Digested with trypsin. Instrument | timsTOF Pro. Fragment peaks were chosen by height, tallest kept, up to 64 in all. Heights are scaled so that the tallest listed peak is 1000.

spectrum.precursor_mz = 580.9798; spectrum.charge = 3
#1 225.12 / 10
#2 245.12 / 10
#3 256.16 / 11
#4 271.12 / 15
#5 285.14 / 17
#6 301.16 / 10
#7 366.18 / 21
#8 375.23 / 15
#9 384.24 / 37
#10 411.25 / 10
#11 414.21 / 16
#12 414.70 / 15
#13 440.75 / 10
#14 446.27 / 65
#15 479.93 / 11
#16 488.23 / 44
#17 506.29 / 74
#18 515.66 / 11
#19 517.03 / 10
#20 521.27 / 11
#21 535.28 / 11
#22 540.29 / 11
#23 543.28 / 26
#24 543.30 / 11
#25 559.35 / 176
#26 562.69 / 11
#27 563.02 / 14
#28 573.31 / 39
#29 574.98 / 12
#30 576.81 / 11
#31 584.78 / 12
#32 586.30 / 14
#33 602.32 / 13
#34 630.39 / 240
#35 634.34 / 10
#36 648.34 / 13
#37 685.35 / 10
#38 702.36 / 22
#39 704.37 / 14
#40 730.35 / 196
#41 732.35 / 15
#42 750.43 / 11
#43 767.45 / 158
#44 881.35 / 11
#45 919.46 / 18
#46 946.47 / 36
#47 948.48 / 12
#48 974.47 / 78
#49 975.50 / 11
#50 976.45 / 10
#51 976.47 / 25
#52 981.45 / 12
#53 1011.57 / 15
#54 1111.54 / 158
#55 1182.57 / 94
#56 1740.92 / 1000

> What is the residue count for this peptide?
It has 15 residues.

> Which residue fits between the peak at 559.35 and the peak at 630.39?
The gap comes to 71.04. The residue that fits is alanine (A), residue mass 71.04.

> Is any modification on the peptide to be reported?
Modifications to report: none.

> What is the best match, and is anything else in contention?
MRAEIEPFHAIAISR 99%

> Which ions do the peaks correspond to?
precursor at 1740.92, y6 at 630.39, b6 at 730.35, y5 at 559.35, y7 at 767.45, b9 at 1111.54, b10 at 1182.57, b8 at 974.47, y9^2 at 506.29, y4 at 446.27, b4 at 488.23, a8 at 946.47, a6 at 702.36, y3 at 375.23, y9 at 1011.57, b2-NH3 at 271.12, b11^2 at 648.34, precursor-H2O^3 at 574.98, internal AIA at 256.16, b5^2 at 301.16

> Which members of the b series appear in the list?
b4, b5, b6, b8, b9, b10 and b11.

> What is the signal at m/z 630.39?
The signal at m/z 630.39 is annotated y6: the last 6 residues (AIAISR), charge 1+.

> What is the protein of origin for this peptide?
Aminotransferase (CCNA_02539, A0A0H3CCD5), residues 1 to 15.

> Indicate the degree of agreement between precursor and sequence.
The error is +2.0 ppm relative to the theoretical m/z of 580.9786.